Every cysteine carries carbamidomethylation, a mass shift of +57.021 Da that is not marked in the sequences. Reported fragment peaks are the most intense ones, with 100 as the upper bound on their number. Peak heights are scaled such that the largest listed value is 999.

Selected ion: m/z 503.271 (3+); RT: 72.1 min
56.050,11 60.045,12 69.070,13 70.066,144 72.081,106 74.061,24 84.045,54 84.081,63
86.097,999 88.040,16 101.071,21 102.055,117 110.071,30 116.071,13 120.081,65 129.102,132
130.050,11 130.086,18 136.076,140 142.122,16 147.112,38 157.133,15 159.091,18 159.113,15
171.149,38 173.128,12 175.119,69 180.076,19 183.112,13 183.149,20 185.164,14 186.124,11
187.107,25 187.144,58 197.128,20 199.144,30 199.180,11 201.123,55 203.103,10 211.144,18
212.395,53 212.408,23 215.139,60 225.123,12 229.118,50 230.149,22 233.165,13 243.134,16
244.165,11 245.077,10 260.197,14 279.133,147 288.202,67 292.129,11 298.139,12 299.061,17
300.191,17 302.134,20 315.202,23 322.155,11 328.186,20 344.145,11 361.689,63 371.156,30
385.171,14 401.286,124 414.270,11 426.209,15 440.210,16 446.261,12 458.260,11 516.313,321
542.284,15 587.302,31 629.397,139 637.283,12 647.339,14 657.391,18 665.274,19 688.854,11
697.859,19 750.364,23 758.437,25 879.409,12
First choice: LTKDEYEIDLIR (0.99)
Modifications: none
Theoretical neutral mass: 1506.7930 Da
Matched intensity: 64%
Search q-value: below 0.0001
Source protein: Xaa-Pro dipeptidase (CNAG_02327, J9VQ25)
Position in protein: 183-194
Protein's organism: Cryptococcus neoformans
Order not fixed by the main ion series: K3-D4
Fragment assignments: imm. L/I (86.10) | y4 (516.31) | imm. Y (136.08) | y5 (629.40) | y3 (401.29) | imm. E (102.06) | y1 (175.12) | y2 (288.20) | imm. K-NH3 (84.08) | b2 (215.14) | a2 (187.14) | int(ID-CO) (201.12) | imm. E-H2O (84.05) | int(ID) (229.12) | b5 (587.30) | y6 (758.44) | imm. T (74.06) | b6 (750.36) | y5++ (315.20) | int(TK) (230.15) | b2-H2O (197.13) | y11++ (697.86) | b7++ (440.21) | imm. D (88.04) | int(EI) (243.13) | y10++ (647.34) | int(EI-H2O) (225.12) | b7 (879.41) | b4 (458.26) | y11-H2O++ (688.85) | int(DE) (245.08)

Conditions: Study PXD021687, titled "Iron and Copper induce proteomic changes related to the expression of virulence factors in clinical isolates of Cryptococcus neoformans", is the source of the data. The specimen is from Cryptococcus neoformans VNI. Cells were broken by bead beating in lysis buffer and the cytoplasmic extract was cleaned on a concentrator gel. Proteins were reduced, alkylated and digested in-gel with trypsin. Label-free nanoLC-MS/MS was run on an EASY-nLC1000 with a Q Exactive HF. Conditions of this sample: strain: clinical isolate 2807 (VNI); material: cytoplasmic protein extract of yeast cells; medium: minimal medium. Protease: trypsin. The data come from Q Exactive HF.